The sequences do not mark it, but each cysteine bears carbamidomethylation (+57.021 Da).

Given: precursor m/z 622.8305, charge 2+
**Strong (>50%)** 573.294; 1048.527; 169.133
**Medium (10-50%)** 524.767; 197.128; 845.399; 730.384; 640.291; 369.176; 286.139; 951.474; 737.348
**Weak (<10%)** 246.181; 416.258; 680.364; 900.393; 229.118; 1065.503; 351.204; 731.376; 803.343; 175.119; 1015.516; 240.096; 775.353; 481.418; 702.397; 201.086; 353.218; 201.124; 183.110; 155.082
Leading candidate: VPPGVDEAAYVK (confidence 99%)
PTMs: none
Molecular formula: C57H89N13O18
Theoretical neutral mass: 1243.6449 Da
Mass error: +1.3 ppm
Share of listed intensity explained: 66%
Bonds covered: 6 of 11
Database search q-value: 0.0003
Taxon: Pseudomonas aeruginosa
Measured neutral mass: 1243.646 Da
Fragment matches: 573.294 is y11++, 1048.527 is y10+, 169.133 is a2+, 524.767 is y10++, 197.128 is b2+, 369.176 is int. PGVD, 951.474 is y9+, 246.181 is y2+, 680.364 is y6+, 351.204 is b4+, 201.086 is int. EA, 155.082 is int. PG

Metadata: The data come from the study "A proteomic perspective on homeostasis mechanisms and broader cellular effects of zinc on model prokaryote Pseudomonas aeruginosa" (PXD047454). The specimen is from Pseudomonas aeruginosa PAO1. Cell pellets lysed in HEPES/SDS, benzonase, DTT/iodoacetamide, magnetic bead (SP3-like) clean-up, trypsin digestion; C18 nanoLC 240-min gradient on Q Exactive, DDA top10 and DIA 24 m/z windows. Proteins were subjected to digestion with trypsin. The peptides were measured on Q Exactive.